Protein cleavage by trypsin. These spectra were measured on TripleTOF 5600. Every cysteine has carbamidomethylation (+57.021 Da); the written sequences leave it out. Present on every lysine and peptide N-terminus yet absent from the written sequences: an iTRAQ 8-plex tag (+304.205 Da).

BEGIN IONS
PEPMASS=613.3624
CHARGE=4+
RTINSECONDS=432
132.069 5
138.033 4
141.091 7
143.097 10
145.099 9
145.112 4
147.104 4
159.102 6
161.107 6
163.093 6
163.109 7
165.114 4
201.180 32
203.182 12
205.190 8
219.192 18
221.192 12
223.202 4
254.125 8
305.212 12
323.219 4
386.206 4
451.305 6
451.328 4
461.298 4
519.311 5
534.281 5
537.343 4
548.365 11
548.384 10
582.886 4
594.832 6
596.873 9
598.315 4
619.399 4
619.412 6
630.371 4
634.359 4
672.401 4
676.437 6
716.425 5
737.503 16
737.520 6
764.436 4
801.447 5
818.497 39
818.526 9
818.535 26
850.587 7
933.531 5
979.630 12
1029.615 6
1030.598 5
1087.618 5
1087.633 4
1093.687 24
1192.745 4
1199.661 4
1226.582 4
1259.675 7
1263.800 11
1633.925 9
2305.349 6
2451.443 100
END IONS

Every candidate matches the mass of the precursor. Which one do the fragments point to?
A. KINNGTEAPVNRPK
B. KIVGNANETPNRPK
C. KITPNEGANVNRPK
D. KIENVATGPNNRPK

KIENVATGPNNRPK, choice D. Matched b and y ions by option: 4 for A, 4 for B, 4 for C and 10 for D.

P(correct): 99%
Marked peaks: 1093.687 b4; 305.212 cleaved tag; 979.630 b3; 1263.800 b6; 548.365 y2; 596.873 b5++; 818.526 y4; 850.587 b2; 1029.615 y6; 737.520 b1; 1192.745 b5